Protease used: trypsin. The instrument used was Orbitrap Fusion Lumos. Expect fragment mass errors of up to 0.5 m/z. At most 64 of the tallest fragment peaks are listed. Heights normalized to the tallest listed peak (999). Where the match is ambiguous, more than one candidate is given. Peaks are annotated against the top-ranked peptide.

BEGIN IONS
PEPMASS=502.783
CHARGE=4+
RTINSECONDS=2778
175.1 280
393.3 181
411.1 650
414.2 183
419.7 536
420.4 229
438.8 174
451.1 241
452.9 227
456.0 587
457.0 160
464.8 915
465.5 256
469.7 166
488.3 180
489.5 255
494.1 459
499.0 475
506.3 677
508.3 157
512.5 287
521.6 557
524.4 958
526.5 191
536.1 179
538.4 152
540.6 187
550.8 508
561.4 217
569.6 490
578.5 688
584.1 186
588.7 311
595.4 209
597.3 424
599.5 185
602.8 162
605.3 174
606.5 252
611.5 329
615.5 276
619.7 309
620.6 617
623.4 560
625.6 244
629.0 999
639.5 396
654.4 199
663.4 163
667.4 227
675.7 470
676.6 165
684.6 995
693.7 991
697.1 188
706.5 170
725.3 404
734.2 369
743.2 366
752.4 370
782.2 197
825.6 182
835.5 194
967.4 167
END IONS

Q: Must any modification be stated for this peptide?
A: No, none.

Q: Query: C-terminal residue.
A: It is arginine (R).

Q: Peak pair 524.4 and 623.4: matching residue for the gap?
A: The gap comes to 99.0. The residue that fits is valine (V), residue mass 99.1.

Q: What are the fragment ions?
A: 175.1 = y1 +R, 521.6 = y9^2, 578.5 = y10^2 +N, 629.0 = y11^2 +T, 419.7 = y11^3, 693.7 = y12^2 +E, 743.2 = y13^2 +V, 411.1 = b4, 524.4 = b5 +I, 623.4 = b6 +V, 752.4 = b7 +E, 967.4 = b9 +TN, 569.6 = b11^2 +LG, 725.3 = b14^2 +VGR, 782.2 = b15^2 +I, 393.3 = b4-H2O, 605.3 = b6-H2O, 835.5 = b8-H2O

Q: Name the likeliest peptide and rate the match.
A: HSVSIVETNLGVGRIDRR
Certainty: 99%
Could also be: none in contention

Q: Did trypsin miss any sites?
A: Missed cleavage count: 2; located after R14 and R17.

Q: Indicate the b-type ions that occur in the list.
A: b4, b5, b6, b7, b9, b11, b14 and b15.

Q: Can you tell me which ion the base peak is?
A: At m/z 629.0: y11^2, corresponding to the last 11 residues (TNLGVGRIDRR), charge 2+.